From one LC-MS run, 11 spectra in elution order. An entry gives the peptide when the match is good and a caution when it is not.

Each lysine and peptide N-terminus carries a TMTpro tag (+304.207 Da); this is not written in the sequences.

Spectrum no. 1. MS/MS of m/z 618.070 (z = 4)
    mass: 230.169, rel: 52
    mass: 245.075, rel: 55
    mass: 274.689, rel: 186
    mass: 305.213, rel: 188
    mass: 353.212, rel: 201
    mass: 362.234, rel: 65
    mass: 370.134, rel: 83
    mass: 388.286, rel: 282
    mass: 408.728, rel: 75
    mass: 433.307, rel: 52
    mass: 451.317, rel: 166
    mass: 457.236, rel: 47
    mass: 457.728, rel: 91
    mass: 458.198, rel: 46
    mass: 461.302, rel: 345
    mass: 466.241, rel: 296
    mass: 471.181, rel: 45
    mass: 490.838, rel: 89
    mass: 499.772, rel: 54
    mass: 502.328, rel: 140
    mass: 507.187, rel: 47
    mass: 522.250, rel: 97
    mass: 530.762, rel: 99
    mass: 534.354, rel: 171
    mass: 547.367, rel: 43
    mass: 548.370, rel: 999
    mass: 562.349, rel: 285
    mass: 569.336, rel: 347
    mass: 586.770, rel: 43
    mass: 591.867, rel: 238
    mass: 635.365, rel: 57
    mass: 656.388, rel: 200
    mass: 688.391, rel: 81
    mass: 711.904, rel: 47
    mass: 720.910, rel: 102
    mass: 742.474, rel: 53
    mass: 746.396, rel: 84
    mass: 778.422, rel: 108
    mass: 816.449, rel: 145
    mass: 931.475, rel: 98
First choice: GVTGS[Phospho]QDEEDSKPK - confident, 98%
Peaks accounted for:
451.317,y1
548.370,y2
274.689,y2 2+
490.838,y3 2+
534.354,y4 2+
591.867,y5 2+
656.388,y6 2+
720.910,y7 2+
778.422,y8 2+
362.234,b1
461.302,b2
562.349,b3
711.904,y7-H2O 2+
688.391,b5-H3PO4
816.449,b6-H3PO4
931.475,b7-H3PO4
433.307,a2
245.075,internal DE
635.365,internal DSK
305.213,cleaved tag

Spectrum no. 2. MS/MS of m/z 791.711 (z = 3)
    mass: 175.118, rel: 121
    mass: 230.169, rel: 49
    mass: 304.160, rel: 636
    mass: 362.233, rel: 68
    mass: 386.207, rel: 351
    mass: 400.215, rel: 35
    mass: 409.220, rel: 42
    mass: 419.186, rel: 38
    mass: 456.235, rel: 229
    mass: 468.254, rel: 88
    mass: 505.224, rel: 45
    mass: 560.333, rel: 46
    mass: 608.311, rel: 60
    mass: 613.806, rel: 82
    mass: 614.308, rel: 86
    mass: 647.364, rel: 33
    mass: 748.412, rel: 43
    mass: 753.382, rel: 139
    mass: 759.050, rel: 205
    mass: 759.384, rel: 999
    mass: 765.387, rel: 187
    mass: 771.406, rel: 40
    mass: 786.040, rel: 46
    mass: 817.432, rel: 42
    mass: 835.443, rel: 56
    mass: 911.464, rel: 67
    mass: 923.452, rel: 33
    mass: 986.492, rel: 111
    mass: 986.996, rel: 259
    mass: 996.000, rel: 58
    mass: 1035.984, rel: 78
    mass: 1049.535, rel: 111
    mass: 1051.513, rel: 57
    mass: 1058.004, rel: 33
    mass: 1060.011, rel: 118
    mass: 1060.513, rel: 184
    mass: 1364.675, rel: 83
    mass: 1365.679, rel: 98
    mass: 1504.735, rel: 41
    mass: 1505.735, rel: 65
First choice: GPTSTSVDSIDGT[Phospho]PVRDER - confident, 99%
Peaks accounted for:
175.118,y1
304.160,y2
419.186,y3
771.406,y6
386.207,y6 2+
505.224,y8 2+
362.233,b1
560.333,b3
647.364,b4
748.412,b5
835.443,b6
1049.535,b8
1364.675,b11
911.464,y8-H3PO4
456.235,y8-H3PO4 2+
613.806,y11-H3PO4 2+
817.432,b6-H2O
1504.735,b13-H3PO4
986.492,b17-H3PO4 2+
759.050,precursor-H3PO4 3+
786.040,precursor-NH3 3+
468.254,internal PVRD
614.308,y11-H3PO4 2+ isotope
986.996,b17-H3PO4 2+ isotope
1365.679,b11 isotope
1505.735,b13-H3PO4 isotope

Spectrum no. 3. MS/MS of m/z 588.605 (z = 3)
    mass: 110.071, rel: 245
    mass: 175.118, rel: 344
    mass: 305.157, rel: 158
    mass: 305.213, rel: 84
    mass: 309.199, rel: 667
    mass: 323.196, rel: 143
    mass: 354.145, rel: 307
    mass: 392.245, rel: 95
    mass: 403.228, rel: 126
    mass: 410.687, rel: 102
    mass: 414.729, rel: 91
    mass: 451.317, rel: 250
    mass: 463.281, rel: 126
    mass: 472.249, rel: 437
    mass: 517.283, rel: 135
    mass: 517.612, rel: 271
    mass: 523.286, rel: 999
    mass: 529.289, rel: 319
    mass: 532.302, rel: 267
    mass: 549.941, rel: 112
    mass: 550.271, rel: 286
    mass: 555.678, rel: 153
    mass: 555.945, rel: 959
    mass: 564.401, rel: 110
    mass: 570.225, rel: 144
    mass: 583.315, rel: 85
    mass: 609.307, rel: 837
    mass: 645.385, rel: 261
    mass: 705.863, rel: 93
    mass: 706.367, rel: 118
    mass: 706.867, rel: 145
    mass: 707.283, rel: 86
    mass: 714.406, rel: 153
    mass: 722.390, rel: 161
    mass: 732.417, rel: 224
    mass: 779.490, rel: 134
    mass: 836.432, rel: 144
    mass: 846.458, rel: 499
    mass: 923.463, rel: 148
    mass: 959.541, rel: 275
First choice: SAS[Phospho]LSNLHS[Phospho]LDR - confident, 98%
Peaks accounted for:
175.118,y1
403.228,y3
570.225,y4
707.283,y5
354.145,y5 2+
410.687,y6 2+
392.245,b1
463.281,b2
472.249,y4-H3PO4
609.307,y5-H3PO4
305.157,y5-H3PO4 2+
722.390,y6-H3PO4
836.432,y7-H3PO4
923.463,y8-H3PO4
532.302,b3-H3PO4
645.385,b4-H3PO4
732.417,b5-H3PO4
846.458,b6-H3PO4
959.541,b7-H3PO4
555.945,precursor-H3PO4 3+
110.071,imm(H)
305.213,cleaved tag

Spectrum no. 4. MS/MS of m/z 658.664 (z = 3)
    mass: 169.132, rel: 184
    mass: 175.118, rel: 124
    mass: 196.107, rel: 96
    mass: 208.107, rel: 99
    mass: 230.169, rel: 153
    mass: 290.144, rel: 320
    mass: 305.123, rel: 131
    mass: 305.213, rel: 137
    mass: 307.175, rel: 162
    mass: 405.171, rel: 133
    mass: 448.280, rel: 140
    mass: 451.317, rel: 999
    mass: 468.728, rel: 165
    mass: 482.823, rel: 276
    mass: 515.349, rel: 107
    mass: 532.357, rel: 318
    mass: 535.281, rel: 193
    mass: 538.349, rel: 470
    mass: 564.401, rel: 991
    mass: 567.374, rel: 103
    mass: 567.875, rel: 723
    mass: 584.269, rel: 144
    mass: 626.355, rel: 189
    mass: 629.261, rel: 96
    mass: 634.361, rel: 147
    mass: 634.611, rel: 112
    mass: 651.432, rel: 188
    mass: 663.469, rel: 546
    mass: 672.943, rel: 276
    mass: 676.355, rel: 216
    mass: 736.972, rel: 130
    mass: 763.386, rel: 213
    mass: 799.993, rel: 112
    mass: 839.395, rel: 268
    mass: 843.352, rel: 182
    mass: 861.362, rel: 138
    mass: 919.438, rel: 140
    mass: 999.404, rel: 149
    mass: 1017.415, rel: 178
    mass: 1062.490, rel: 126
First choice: TNS[Phospho]SSSS[Phospho]PVVLK - possible, 40% / T[Phospho]NSSSSS[Phospho]PVVLK - unlikely, 30% / TNSS[Phospho]SSS[Phospho]PVVLK - unlikely, 15% / other - unlikely, 15%
These differ only in where the modification sits.
Peaks accounted for for the first candidate:
451.317,y1
564.401,y2
663.469,y3
861.362,b5
676.355,b4-H3PO4
763.386,b5-H3PO4
843.352,b5-H2O
1017.415,b7-H3PO4
305.213,cleaved tag

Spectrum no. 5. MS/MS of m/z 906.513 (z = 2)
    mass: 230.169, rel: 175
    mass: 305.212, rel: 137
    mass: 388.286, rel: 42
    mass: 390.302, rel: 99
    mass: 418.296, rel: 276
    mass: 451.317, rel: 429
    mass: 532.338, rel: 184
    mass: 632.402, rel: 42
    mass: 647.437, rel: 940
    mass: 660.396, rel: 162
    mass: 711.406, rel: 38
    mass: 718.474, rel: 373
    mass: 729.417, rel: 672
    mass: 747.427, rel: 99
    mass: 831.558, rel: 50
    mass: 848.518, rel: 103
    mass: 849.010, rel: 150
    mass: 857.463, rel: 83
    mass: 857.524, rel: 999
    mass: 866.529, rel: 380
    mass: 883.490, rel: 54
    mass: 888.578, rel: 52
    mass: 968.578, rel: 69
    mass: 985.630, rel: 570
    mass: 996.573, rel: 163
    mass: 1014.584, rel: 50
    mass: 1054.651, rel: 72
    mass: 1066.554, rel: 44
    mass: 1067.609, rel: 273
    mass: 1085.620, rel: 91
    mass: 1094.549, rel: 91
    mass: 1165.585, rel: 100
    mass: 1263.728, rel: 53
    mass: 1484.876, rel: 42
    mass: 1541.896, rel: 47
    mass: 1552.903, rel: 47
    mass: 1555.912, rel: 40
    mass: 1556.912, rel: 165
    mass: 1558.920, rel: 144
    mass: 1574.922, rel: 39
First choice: LNQS[Phospho]PGLAPVK - confident, 99%
Peaks accounted for:
451.317,y1
647.437,y3
718.474,y4
831.558,y5
888.578,y6
985.630,y7
418.296,b1
532.338,b2
660.396,b3
1094.549,b7
1165.585,b8
1054.651,y8-H3PO4
729.417,b4-H3PO4
883.490,b6-H3PO4
996.573,b7-H3PO4
1067.609,b8-H3PO4
1263.728,b10-H3PO4
390.302,a1
632.402,a3
1066.554,a7
857.524,precursor-H3PO4 2+
305.212,cleaved tag

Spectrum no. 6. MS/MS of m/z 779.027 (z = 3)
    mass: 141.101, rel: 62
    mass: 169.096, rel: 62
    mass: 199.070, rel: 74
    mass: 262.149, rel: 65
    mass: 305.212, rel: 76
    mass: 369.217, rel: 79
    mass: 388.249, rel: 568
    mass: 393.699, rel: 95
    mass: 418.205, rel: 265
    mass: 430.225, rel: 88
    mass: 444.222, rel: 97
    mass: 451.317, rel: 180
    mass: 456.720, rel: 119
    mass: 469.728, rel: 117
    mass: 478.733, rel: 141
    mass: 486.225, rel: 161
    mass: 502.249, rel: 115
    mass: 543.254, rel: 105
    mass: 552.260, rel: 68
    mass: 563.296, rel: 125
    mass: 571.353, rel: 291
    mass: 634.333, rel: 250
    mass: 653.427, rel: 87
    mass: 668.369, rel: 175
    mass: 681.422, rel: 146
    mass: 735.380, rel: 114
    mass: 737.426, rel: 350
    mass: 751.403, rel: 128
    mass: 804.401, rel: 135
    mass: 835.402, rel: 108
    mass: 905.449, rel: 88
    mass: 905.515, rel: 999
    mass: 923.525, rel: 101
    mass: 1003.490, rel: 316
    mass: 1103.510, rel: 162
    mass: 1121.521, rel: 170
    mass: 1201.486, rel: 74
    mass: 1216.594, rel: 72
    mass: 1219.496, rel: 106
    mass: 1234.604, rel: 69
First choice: EEATS[Phospho]TSEIPAPS[Phospho]PIVSR - possible, 60% / EEATSTS[Phospho]EIPAPS[Phospho]PIVSR - unlikely, 20% / EEATST[Phospho]SEIPAPS[Phospho]PIVSR - unlikely, 20%
These differ only in where the modification sits.
Peaks accounted for for the first candidate:
262.149,y2
571.353,y5
835.402,y7
418.205,y7 2+
1003.490,y9
502.249,y9 2+
563.296,b2
634.333,b3
735.380,b4
1219.496,b8
737.426,y7-H3PO4
369.217,y7-H3PO4 2+
905.515,y9-H3PO4
668.369,y13-H3PO4 2+
804.401,b5-H3PO4
905.449,b6-H3PO4
1121.521,b8-H3PO4
1201.486,b8-H2O
1234.604,b9-H3PO4
141.101,internal PA-CO
169.096,internal PA
305.212,cleaved tag

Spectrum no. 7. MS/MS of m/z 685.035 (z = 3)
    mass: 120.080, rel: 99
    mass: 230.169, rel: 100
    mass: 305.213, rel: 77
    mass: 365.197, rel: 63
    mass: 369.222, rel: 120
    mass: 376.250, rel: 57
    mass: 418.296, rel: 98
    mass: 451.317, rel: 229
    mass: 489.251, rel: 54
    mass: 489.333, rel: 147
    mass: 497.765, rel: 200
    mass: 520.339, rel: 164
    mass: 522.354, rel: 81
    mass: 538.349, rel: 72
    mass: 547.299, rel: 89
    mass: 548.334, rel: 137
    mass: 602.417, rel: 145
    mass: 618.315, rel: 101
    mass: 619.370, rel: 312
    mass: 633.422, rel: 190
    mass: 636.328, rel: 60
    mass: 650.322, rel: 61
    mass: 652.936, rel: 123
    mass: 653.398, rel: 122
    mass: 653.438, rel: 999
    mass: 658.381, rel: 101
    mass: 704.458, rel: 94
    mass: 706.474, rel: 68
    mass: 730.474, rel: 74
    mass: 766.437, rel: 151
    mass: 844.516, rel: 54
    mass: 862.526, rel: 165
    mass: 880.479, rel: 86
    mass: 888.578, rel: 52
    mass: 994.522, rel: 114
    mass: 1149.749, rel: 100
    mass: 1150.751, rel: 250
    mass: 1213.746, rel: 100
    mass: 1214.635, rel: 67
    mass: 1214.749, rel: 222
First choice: ATAAFNNVGTAIS[Phospho]K - confident, 99%
Peaks accounted for:
451.317,y1
618.315,y2
376.250,b1
548.334,b3
619.370,b4
766.437,b5
880.479,b6
994.522,b7
633.422,y3-H3PO4
704.458,y4-H3PO4
862.526,y6-H3PO4
520.339,a3
120.080,imm(F)
305.213,cleaved tag

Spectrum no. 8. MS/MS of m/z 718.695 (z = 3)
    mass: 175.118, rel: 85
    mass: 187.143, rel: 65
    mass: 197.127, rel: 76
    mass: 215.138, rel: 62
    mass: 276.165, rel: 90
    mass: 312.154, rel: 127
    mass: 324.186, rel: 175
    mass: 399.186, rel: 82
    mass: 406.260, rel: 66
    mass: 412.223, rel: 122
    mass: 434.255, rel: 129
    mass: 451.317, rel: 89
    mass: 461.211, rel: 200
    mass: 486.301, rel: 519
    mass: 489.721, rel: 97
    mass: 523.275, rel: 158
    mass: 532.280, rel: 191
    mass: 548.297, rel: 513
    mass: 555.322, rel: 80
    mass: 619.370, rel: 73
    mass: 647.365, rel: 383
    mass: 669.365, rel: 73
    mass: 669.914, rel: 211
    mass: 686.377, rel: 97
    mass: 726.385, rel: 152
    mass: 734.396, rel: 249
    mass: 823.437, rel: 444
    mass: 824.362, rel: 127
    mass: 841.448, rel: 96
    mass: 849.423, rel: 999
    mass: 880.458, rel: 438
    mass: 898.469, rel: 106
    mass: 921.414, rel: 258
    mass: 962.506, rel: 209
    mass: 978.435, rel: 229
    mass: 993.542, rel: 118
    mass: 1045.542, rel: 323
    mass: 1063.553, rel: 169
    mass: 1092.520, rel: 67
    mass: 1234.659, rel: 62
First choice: ENVSDLTLGPGNS[Phospho]PITR - confident, 99%
Peaks accounted for:
175.118,y1
276.165,y2
486.301,y4
824.362,y7
921.414,y8
461.211,y8 2+
978.435,y9
489.721,y9 2+
434.255,b1
548.297,b2
647.365,b3
734.396,b4
849.423,b5
962.506,b6
1063.553,b7
555.322,y5-H3PO4
669.365,y6-H3PO4
726.385,y7-H3PO4
823.437,y8-H3PO4
412.223,y8-H3PO4 2+
880.458,y9-H3PO4
993.542,y10-H3PO4
1045.542,b7-H2O
406.260,a1
619.370,a3
187.143,internal LT-CO
197.127,internal LT-H2O
215.138,internal LT

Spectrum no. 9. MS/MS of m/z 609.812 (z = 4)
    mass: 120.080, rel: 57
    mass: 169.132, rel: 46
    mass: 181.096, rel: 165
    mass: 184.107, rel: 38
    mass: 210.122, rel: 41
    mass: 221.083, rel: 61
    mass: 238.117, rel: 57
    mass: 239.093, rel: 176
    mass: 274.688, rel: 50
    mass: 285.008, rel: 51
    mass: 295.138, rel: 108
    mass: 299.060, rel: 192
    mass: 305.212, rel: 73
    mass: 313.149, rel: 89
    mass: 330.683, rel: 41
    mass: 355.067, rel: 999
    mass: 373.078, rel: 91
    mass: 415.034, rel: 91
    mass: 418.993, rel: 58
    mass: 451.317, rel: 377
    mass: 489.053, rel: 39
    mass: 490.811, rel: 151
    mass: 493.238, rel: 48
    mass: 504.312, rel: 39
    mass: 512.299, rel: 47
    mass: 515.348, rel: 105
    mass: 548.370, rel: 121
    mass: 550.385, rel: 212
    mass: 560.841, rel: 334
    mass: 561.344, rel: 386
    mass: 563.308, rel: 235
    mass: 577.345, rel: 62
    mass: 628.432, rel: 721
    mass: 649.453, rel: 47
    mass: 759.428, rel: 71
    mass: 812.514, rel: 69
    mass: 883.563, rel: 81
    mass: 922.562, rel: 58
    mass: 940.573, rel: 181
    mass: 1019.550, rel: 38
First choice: NSGPVSEVNTGFS[Phospho]PEVK - unlikely, 35% / NSGPVS[Phospho]EVNTGFSPEVK - unlikely, 15% / other - possible, 50%
These differ only in where the modification sits.
Peaks accounted for for the first candidate:
451.317,y1
550.385,y2
563.308,b3
759.428,b5
120.080,imm(F)
305.212,cleaved tag

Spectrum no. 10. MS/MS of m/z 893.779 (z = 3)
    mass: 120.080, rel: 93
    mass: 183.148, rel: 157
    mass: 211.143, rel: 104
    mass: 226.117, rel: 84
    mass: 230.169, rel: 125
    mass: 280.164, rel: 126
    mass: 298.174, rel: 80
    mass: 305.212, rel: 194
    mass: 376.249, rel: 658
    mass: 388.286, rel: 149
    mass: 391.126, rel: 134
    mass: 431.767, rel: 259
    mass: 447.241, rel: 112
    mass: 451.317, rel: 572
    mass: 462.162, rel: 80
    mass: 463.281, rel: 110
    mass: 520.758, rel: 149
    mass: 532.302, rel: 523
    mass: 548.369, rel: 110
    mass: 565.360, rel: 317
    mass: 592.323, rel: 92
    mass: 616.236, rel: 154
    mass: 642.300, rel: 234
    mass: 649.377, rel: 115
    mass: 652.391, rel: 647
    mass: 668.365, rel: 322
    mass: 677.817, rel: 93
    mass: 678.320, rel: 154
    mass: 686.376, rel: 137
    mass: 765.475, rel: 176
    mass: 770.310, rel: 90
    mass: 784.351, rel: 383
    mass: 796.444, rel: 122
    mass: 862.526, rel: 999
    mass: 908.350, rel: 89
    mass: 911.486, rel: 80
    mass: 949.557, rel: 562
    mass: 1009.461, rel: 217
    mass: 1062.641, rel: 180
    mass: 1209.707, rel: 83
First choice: ASS[Phospho]PGPQM[Oxidation]QDAFLSPLSNK - confident, 98%
Peaks accounted for:
451.317,y1
565.360,y2
652.391,y3
765.475,y4
862.526,y5
431.767,y5 2+
949.557,y6
1062.641,y7
1209.707,y8
376.249,b1
463.281,b2
784.351,b5
1009.461,b7
532.302,b3-H3PO4
686.376,b5-H3PO4
911.486,b7-H3PO4
183.148,internal PL-CO
211.143,internal PL
226.117,internal PQ
280.164,internal LSP-H2O
298.174,internal LSP
391.126,internal M[Oxidation]QD
462.162,internal M[Oxidation]QDA
616.236,internal PQM[Oxidation]QD
120.080,imm(F)
305.212,cleaved tag

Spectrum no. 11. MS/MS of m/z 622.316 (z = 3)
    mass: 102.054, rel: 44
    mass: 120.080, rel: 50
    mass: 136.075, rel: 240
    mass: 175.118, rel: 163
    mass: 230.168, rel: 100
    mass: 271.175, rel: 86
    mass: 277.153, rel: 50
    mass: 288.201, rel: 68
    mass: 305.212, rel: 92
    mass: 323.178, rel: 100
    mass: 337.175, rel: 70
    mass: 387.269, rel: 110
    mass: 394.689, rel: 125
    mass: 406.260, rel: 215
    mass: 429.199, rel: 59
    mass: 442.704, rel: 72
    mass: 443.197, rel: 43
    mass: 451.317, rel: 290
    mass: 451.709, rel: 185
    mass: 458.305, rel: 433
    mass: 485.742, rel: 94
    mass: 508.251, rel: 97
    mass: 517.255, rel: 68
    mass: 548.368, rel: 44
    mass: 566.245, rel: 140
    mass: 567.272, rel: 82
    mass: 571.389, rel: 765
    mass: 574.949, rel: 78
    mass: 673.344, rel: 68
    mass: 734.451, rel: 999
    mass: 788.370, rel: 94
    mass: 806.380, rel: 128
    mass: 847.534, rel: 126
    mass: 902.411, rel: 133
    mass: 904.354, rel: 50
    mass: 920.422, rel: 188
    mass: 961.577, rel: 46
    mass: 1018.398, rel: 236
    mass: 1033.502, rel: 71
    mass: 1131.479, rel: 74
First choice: TS[Phospho]SEDNLYLAVLR - possible, 55% / TSS[Phospho]EDNLYLAVLR - possible, 45%
These differ only in where the modification sits.
Peaks accounted for for the first candidate:
175.118,y1
288.201,y2
387.269,y3
458.305,y4
571.389,y5
734.451,y6
847.534,y7
961.577,y8
406.260,b1
904.354,b5
1018.398,b6
1131.479,b7
271.175,y2-NH3
806.380,b5-H3PO4
920.422,b6-H3PO4
1033.502,b7-H3PO4
277.153,internal LY
102.054,imm(E)
136.075,imm(Y)
305.212,cleaved tag

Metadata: Conditions of this sample: fraction: 5. Proteins were digested with trypsin. Fragmentation: HCD.